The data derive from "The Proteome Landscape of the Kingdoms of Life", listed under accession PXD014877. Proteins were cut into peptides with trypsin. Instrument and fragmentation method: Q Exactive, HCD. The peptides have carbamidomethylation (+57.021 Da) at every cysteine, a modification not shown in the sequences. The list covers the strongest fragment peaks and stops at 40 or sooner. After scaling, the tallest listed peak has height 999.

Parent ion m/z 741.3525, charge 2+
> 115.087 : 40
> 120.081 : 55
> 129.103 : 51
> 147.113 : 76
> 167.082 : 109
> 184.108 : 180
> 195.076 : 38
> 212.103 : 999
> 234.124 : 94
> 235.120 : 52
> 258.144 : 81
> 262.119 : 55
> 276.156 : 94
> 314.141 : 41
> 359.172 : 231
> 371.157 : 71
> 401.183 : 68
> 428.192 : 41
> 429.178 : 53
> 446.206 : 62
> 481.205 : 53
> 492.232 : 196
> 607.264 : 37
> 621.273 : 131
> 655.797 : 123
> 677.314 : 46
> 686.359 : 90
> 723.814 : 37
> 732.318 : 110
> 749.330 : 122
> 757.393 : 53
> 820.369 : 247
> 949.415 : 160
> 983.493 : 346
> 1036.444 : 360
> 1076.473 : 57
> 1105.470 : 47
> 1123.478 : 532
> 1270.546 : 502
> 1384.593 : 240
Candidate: GAGPTDPEAGPTAGAGR
Confidence: fairly high
Modified residues: none
Matched intensity: 10%
Cleavages seen: 4 of 16
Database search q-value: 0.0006
Protein: Apoptotic chromatin condensation inducer 1 (ACIN1, A0A8V0XM45)
Location: 447-463
Organism: Gallus gallus
Neutral mass: 1480.690 Da
Assignments: b6-H2O 481.205, y15²⁺ 677.314, y8 686.359, y9 757.393, y11 983.493